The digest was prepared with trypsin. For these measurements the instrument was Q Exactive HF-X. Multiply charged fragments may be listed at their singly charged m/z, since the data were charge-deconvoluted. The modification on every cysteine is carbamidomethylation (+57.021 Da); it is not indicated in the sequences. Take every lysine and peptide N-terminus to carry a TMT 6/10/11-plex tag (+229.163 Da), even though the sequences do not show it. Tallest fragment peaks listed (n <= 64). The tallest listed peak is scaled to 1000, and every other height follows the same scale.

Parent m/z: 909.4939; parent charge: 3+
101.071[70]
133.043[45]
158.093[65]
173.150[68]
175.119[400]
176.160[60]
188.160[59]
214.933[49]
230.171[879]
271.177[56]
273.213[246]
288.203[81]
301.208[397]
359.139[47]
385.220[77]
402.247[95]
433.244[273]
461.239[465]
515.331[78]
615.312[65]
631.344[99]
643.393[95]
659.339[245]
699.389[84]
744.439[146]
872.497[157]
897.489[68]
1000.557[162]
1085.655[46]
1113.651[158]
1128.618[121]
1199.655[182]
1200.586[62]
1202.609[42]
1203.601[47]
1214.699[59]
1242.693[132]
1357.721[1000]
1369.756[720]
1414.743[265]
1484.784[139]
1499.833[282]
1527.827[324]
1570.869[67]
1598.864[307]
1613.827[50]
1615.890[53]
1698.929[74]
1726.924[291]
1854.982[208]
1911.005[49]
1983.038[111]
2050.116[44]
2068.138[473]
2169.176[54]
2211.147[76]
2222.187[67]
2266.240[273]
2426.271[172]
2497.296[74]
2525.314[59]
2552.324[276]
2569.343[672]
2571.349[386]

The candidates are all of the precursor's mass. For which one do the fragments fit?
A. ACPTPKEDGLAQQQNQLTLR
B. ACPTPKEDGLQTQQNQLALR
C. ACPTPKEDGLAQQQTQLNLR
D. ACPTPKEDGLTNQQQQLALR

ACPTPKEDGLAQQQTQLNLR, candidate C. b and y ions with a match: 27 for A, 19 for B, 29 for C and 19 for D.

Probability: 0.99
What each peak is: 101.071 = imm. Q; 133.043 = imm. C(cam); 158.093 = y1-NH3+; 175.119 = y1+; 230.171 = intact tag; 271.177 = y2-NH3+; 273.213 = a1+; 288.203 = y2+; 301.208 = b1+; 359.139 = internal CPT; 385.220 = y3-NH3+; 402.247 = y3+; 433.244 = a2+; 461.239 = b2+; 515.331 = y4+; 631.344 = a4+; 643.393 = y5+; 659.339 = b4+; 699.389 = internal PKED; 744.439 = y6+; 872.497 = y7+; 897.489 = internal PTPKED; 1000.557 = y8+; 1085.655 = a6+; 1113.651 = b6+; 1128.618 = y9+; 1199.655 = y10+; 1214.699 = a7+; 1242.693 = b7+; 1357.721 = b8+; 1369.756 = y12+; 1414.743 = b9+; 1484.784 = y13+; 1499.833 = a10+; 1527.827 = b10+; 1570.869 = a11+; 1598.864 = b11+; 1613.827 = y14+; 1698.929 = a12+; 1726.924 = b12+; 1854.982 = b13+; 1983.038 = b14+; 2050.116 = y16-H2O+; 2068.138 = y16+; 2169.176 = y17+; 2266.240 = y18+; 2426.271 = y19+